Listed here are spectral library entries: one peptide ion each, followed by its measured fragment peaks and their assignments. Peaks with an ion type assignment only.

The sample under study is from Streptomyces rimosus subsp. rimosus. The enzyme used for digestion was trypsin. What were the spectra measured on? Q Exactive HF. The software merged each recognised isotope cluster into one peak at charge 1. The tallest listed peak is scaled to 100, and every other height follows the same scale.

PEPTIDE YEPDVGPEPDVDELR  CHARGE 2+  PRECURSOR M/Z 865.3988
136.076 21 imm(Y)
155.082 5 int(GP)
175.120 33 y1
185.093 7 int(PD-CO)
213.088 56 int(PD)
227.103 7 int(EP)
265.119 27 a2
284.124 4 int(GPE)
288.204 9 y2
293.114 16 b2
312.156 24 int(PDV)
369.177 10 int(PDVG)
417.244 9 y3
532.275 3 y4
535.268 6 y9 2+
613.311 3 y11 2+
631.343 12 y5
843.423 60 y7
972.463 4 y8
1069.518 51 y9
1126.540 100 y10
1225.608 21 y11
1340.645 6 y12
1437.689 53 y13
Certainty: 99%

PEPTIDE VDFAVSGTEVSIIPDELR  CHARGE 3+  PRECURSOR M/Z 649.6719
143.118 2 int(AV-CO)
158.092 2 y1-NH3
171.113 2 int(AV)
173.129 11 int(SI-CO)
175.119 13 y1
185.092 3 int(PD-CO)
187.108 5 a2
201.124 7 int(SI)
213.087 3 int(PD)
215.103 6 b2
219.113 3 int(FA)
229.119 3 int(EV)
263.103 3 int(DF)
288.203 12 y2
330.167 2 int(TEV)
334.140 6 int(DFA)
342.128 4 int(PDE)
362.171 7 b3
375.152 2 int(SGTE)
405.214 3 a4
415.199 2 b4-H2O
417.247 15 y3
433.208 13 b4
504.283 3 a5
515.245 2 y4-NH3
532.276 14 b5
601.302 3 b6-H2O
612.299 7 y5-NH3
619.313 2 b6
629.326 100 y5
742.411 28 y6
759.366 3 b8-H2O
855.496 11 y7
888.407 6 b9-H2O
906.420 5 b9
942.526 24 y8
1041.597 6 y9
1074.513 3 b11-H2O
1170.643 2 y10
Certainty: 99%

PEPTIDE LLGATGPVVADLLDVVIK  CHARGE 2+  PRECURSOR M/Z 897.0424
129.067 6 int(GA)
129.103 8 y1-H2O
130.087 6 y1-NH3
143.118 5 int(LG-CO)
147.113 17 y1
155.082 8 int(GP)
159.076 5 int(TG)
169.134 24 int(PV-CO)
171.113 12 int(LG)
197.129 21 int(PV)
199.181 55 a2
212.104 12 int(GAT-H2O)
227.176 38 b2
229.117 5 int(DL)
230.114 18 int(GAT)
242.151 15 int(LGA)
254.150 16 int(GPV)
260.198 18 y2
284.198 70 b3
287.136 8 int(GATG)
296.196 13 int(PVV)
300.156 6 int(ADL)
327.240 14 a4
343.199 15 int(LGAT)
353.218 7 int(GPVV)
355.198 11 int(TGPV)
355.236 10 b4
359.266 19 y3
367.237 11 int(PVVA)
428.289 6 a5
438.273 10 b5-H2O
456.285 7 b5
458.336 20 y4
482.260 17 int(PVVAD)
485.312 8 a6
495.293 12 b6-H2O
513.305 7 b6
573.363 16 y5
595.350 10 int(PVVADL)
686.447 15 y6
691.418 5 b8-H2O
799.532 21 y7
914.560 30 y8
985.596 90 y9
1084.667 69 y10
1183.739 15 y11
1280.788 100 y12
1337.809 81 y13
1438.858 52 y14
1566.919 24 y16
Certainty: 99%